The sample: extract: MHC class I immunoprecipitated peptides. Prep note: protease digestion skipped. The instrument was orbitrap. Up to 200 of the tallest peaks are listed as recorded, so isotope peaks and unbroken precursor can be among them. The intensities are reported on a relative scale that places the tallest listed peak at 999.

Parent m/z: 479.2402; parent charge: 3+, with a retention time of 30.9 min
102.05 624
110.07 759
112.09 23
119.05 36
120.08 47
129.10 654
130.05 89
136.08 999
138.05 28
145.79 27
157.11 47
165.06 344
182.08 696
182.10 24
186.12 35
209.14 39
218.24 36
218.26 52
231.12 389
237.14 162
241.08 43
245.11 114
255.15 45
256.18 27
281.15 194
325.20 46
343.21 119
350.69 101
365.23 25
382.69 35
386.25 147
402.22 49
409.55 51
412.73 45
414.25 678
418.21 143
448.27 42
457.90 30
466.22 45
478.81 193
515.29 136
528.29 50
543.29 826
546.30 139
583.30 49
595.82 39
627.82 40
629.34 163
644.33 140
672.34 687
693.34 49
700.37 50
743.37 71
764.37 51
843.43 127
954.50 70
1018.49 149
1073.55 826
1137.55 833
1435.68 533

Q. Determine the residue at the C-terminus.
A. Y, that is, tyrosine.

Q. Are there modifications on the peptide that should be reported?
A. Yes. To report: oxidation on M8.

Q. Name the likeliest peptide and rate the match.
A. RVSAEEAM(ox)KHVY, probability 99%

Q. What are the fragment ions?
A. 182.08: y1, 281.15: y2, 418.21: y3, 546.30: y4, 693.34: y5, 764.37: y6, 382.69: y6++, 256.18: b2, 343.21: b3, 414.25: b4, 543.29: b5, 672.34: b6, 743.37: b7, 1018.49: b9, 627.82: b11++, 629.34: y5-CH4SO, 350.69: y6-CH4SO++, 325.20: b3-H2O, 1137.55: b10-H2O, 386.25: a4, 515.29: a5, 644.33: a6, 209.14: internal-HV-CO, 237.14: internal-HV, 365.23: internal-KHV, 110.07: imm H, 112.09: imm R-NH3, 136.08: imm Y

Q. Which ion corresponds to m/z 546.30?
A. It is y4 at m/z 546.30: the last 4 residues (KHVY), charge 1+.